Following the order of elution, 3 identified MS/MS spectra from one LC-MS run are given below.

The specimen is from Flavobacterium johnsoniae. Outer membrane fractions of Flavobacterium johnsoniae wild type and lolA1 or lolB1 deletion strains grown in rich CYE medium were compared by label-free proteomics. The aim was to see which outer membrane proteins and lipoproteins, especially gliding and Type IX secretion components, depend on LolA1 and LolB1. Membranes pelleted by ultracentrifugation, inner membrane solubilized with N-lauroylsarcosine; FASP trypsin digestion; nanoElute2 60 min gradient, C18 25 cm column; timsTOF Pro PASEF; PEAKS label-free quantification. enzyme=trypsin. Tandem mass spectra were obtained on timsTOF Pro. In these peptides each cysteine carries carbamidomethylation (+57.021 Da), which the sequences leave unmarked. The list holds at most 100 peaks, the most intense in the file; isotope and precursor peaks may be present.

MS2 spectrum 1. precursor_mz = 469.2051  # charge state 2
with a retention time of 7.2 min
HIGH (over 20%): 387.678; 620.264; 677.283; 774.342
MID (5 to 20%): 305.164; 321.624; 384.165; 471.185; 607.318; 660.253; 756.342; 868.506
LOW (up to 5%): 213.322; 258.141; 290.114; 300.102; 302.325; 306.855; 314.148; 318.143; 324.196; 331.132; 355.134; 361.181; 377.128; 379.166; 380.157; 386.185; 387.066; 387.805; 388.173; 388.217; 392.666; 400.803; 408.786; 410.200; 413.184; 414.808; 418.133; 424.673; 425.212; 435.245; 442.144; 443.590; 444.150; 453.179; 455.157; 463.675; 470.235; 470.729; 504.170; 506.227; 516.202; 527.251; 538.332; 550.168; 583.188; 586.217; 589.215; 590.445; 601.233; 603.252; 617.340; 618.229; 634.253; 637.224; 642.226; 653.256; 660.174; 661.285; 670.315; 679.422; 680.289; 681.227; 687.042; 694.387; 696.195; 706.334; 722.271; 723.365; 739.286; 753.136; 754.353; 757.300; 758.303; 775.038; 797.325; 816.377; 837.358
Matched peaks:
b3: 318.143
y7-NH3 2+: 379.166
y7 2+: 387.678
internal PGNSD: 471.185
y4: 506.227
y5: 620.264
b6: 634.253
y6-NH3: 660.253
y6: 677.283
y7-H2O: 756.342
y7-NH3: 757.300
y7-NH3 13C: 758.303
y7: 774.342
Likeliest peptide: YPGNSDER, fairly confident

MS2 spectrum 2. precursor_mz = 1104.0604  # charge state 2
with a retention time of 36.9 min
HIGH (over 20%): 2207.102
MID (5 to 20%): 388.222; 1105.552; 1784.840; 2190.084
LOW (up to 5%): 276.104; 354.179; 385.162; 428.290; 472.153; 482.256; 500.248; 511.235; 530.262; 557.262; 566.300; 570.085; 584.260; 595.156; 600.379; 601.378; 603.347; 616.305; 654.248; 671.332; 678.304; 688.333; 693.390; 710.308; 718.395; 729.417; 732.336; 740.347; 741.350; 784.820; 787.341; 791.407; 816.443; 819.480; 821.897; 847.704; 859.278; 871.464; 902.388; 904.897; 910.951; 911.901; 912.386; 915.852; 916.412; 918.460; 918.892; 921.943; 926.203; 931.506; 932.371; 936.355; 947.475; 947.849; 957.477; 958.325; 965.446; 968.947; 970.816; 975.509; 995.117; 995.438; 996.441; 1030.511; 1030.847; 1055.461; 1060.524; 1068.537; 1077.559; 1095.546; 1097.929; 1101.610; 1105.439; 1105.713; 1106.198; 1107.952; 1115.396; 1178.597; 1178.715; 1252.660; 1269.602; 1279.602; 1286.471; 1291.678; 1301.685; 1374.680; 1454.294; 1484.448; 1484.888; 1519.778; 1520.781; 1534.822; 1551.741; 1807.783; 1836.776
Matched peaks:
b4-H2O: 354.179
y4: 388.222
b5: 500.248
b6-NH3: 584.260
y6: 600.379
y6 13C: 601.378
b7: 688.333
y7: 729.417
y8: 816.443
b10: 916.412
y18 2+: 918.460
y10-NH3: 1060.524
y10: 1077.559
precursor-NH3 2+: 1095.546
y11: 1178.597
y12: 1291.678
y15: 1519.778
y15 13C: 1520.781
precursor: 2207.102
Likeliest peptide: NGSLQTSGGNITFNSEVLPSGK, fairly confident

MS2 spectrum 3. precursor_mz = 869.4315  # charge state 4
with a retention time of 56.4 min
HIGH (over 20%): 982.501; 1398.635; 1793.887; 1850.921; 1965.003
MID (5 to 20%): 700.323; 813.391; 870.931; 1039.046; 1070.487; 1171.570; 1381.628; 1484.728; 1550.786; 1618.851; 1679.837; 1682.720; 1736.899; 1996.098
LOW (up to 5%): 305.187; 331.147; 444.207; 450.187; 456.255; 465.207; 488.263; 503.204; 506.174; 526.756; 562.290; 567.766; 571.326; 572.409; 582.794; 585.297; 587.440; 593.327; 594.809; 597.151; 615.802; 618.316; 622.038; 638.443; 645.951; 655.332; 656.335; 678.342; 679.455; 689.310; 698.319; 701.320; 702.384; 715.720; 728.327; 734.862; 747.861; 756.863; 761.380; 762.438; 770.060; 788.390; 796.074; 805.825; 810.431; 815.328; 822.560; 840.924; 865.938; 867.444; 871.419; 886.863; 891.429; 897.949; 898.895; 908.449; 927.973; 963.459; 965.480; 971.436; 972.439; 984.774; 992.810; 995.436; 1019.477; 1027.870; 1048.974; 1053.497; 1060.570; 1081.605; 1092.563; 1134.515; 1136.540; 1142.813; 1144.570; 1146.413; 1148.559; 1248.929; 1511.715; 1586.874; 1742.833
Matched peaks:
y11 2+: 571.326
y19 3+: 655.332
y13 2+: 702.384
b13-NH3 2+: 747.861
b8: 971.436
b8 13C: 972.439
y19 2+: 982.501
y20 2+: 1039.046
b9: 1070.487
y22-H2O 2+: 1144.570
b12-NH3: 1381.628
b12: 1398.635
b13: 1511.715
y14: 1550.786
y15: 1679.837
y16: 1736.899
y17: 1793.887
y18: 1850.921
Likeliest peptide: TYTGYHFTVVNDLLGGGEFFDNTVASLRPAGR, fairly confident